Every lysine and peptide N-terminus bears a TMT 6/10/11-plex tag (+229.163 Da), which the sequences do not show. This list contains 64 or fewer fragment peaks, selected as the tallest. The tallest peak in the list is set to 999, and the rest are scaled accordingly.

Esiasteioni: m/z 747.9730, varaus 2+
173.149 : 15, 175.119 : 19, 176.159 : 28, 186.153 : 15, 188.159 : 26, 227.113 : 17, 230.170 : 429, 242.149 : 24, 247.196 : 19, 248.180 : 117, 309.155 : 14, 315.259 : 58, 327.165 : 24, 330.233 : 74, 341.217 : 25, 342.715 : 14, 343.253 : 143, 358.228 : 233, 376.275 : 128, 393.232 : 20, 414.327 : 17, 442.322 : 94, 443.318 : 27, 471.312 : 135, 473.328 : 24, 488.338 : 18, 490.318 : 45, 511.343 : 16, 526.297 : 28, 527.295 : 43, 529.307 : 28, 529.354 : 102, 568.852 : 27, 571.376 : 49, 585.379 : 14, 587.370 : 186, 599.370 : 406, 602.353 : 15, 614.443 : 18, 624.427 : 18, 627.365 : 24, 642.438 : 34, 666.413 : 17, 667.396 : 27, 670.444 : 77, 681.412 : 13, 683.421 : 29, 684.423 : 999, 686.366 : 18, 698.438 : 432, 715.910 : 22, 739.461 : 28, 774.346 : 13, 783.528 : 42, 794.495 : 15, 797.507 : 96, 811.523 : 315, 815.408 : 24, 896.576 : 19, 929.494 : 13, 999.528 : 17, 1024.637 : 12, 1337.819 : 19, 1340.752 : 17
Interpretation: QLQVIPPNK
Confidence: 99%
Other possibilities: none found
Chemical formula: C63[13C]8H121N15[15N]2O17 | Error: -1.4 ppm | Explained intensity: 76% | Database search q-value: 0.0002 | From protein: Transferrin 2 (Tsf2, Q9VTZ5) | Residues: 768-776 | Order not fixed by the main ion series: none
Marked peaks:
| m/z | ion |
|---|---|
| 376.275 | y1 |
| 490.318 | y2 |
| 587.370 | y3 |
| 684.423 | y4 |
| 342.715 | y4^2 |
| 797.507 | y5 |
| 896.576 | y6 |
| 1024.637 | y7 |
| 358.228 | b1 |
| 471.312 | b2 |
| 599.370 | b3 |
| 698.438 | b4 |
| 811.523 | b5 |
| 666.413 | y4-H2O |
| 667.396 | y4-NH3 |
| 681.412 | b4-NH3 |
| 794.495 | b5-NH3 |
| 330.233 | a1 |
| 443.318 | a2 |
| 571.376 | a3 |
| 670.444 | a4 |
| 783.528 | a5 |
| 739.461 | p-NH3^2 |
| 242.149 | LQ internal |
| 309.155 | PPN internal |
| 341.217 | LQV internal |
| 230.170 | cleaved tag |

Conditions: This sample is of Drosophila melanogaster origin. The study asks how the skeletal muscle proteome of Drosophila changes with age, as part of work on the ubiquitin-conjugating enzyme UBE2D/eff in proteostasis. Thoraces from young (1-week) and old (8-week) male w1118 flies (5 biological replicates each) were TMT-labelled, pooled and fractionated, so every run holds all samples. Conditions of this sample: run type: fraction series; strain: w1118; material: thorax (skeletal muscle), male; mixed conditions: age 1 week and 8 weeks; fraction: 2. The digesting enzyme was trypsin. MS instrument: Orbitrap Fusion | fragmentation: HCD.